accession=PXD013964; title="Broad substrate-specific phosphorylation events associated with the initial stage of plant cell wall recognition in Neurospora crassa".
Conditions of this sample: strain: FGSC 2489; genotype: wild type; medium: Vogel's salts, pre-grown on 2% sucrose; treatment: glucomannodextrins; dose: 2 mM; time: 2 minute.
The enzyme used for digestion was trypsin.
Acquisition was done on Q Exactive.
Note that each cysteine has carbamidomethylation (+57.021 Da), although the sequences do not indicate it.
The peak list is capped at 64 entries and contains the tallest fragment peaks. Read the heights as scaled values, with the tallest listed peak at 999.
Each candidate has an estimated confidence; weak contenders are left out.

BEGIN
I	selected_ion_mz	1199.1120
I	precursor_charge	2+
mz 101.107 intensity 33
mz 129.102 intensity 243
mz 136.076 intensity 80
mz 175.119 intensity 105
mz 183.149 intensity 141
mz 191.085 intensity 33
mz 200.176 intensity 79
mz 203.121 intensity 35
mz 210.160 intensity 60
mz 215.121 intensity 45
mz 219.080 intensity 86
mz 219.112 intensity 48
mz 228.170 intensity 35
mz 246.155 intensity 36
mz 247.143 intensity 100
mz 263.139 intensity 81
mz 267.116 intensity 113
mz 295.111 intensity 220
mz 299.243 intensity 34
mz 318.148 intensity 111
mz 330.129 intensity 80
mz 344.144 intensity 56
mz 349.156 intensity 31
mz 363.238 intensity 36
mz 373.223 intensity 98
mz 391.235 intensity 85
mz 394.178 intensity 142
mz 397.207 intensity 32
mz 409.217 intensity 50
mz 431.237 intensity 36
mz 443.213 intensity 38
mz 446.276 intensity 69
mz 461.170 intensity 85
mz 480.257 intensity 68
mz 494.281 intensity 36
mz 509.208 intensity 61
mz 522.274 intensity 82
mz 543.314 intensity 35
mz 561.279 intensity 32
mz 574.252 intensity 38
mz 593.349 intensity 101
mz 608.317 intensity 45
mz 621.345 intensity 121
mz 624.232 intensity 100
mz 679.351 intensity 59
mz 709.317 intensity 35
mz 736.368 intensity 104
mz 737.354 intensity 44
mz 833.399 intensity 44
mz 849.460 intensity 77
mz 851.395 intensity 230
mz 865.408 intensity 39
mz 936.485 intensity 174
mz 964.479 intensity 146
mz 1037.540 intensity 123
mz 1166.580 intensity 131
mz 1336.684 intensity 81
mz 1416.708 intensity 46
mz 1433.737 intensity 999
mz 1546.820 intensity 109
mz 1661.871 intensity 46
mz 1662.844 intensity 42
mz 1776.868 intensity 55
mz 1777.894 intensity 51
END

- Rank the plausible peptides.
    KVYMVDDIPGIETSGLAQAYAR	99%

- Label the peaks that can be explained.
  - 101.107: a1
- 136.076: imm(Y)
- 175.119: y1
- 200.176: a2
- 210.160: b2-H2O
- 228.170: b2
- 246.155: y2
- 263.139: internal VY
- 267.116: internal YM-CO
- 295.111: internal YM
- 330.129: internal VDD
- 344.144: internal DDI
- 363.238: a3
- 373.223: b3-H2O
- 391.235: b3
- 394.178: internal VYM
- 397.207: internal PGIE
- 409.217: y3
- 443.213: internal VDDI
- 461.170: internal MVDD
- 480.257: y4
- 494.281: a4
- 509.208: internal YMVD
- 522.274: b4
- 593.349: a5
- 608.317: y5
- 621.345: b5
- 679.351: y6
- 736.368: b6
- 849.460: y8
- 851.395: b7
- 936.485: y9
- 964.479: b8
- 1037.540: y10
- 1166.580: y11
- 1336.684: y13
- 1416.708: y14-NH3
- 1433.737: y14
- 1546.820: y15
- 1776.868: y17